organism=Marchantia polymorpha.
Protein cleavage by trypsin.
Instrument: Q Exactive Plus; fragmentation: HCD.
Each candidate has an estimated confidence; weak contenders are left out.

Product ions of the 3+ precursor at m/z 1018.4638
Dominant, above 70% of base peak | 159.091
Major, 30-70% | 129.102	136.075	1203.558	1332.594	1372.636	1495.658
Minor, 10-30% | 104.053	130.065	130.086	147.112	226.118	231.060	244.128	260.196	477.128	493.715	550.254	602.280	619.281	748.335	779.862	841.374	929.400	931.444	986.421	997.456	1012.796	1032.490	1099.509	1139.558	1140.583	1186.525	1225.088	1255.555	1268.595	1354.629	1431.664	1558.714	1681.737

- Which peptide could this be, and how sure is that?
  DDMDKPQVGISSVWYEGNTC(cam)NM(ox)HLLK (confidence 99%)

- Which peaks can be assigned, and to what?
  imm M = 104.053, y1-H2O = 129.102, y1-NH3 = 130.086, imm Y = 136.075, y1 = 147.112, imm W = 159.091, internal PQ = 226.118, b2 = 231.060, internal DK = 244.128, y2 = 260.196, b4 = 477.128, b9^2+ = 493.715, b10^2+ = 550.254, y10^2+ = 602.280, y12^2+ = 748.335, b14^2+ = 779.862, y13^2+ = 841.374, b8 = 929.400, y7 = 931.444, b9 = 986.421, y8 = 1032.490, b10 = 1099.509, y10-CH4SO = 1139.558, b11 = 1186.525, y10 = 1203.558, y21^2+ = 1225.088, b12-H2O = 1255.555, y11-CH4SO = 1268.595, y11 = 1332.594, b13-H2O = 1354.629, b13 = 1372.636, y12-CH4SO = 1431.664, y12 = 1495.658, b14 = 1558.714, y13 = 1681.737